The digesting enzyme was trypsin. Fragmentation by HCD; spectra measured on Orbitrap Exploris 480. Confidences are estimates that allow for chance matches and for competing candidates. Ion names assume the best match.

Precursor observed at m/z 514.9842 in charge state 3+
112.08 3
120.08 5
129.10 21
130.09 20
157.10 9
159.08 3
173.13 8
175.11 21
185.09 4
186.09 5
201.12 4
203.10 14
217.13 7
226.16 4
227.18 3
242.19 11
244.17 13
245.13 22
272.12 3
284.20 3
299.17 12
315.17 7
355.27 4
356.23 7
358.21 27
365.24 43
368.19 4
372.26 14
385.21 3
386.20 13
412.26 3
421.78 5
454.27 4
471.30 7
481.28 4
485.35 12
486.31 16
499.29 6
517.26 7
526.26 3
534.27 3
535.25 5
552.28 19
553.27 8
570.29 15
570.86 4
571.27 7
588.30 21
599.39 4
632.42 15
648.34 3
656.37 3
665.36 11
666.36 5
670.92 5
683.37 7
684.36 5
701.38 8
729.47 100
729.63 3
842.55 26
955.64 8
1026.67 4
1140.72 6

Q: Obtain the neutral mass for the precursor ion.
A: The m/z less the proton mass (1.00728), all multiplied by 3, is 1541.931 Da.

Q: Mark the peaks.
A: 244.17 y(2) | 372.26 y(3) | 485.35 y(4) | 632.42 y(5) | 729.47 y(6) | 365.24 y(6)++ | 842.55 y(7) | 421.78 y(7)++ | 955.64 y(8) | 1026.67 y(9) | 1140.72 y(10) | 570.86 y(10)++ | 670.92 y(12)++ | 203.10 b(2) | 517.26 b(5) | 588.30 b(6) | 701.38 b(7) | 129.10 y(1)-H2O | 130.09 y(1)-NH3 | 226.16 y(2)-H2O | 185.09 b(2)-H2O | 272.12 b(3)-H2O | 385.21 b(4)-H2O | 570.29 b(6)-H2O | 571.27 b(6)-NH3 | 683.37 b(7)-H2O | 684.36 b(7)-NH3 | 175.11 a(2) | 173.13 int(SL-CO) | 186.09 int(NA) | 201.12 int(SL) | 217.13 int(PF-CO) | 227.18 int(IL) | 242.19 int(IK) | 245.13 int(PF) | 299.17 int(LNA) | 315.17 int(SLN) | 358.21 int(LPF) | 386.20 int(SLNA) | 412.26 int(LNAI) | 471.30 int(ILPF) | 486.31 int(PFIK) | 120.08 F immonium

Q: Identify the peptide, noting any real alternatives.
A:
* TTSLNAILPFIKPK	99%

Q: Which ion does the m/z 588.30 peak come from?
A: At m/z 588.30: b(6), corresponding to the first 6 residues (TTSLNA), charge 1+.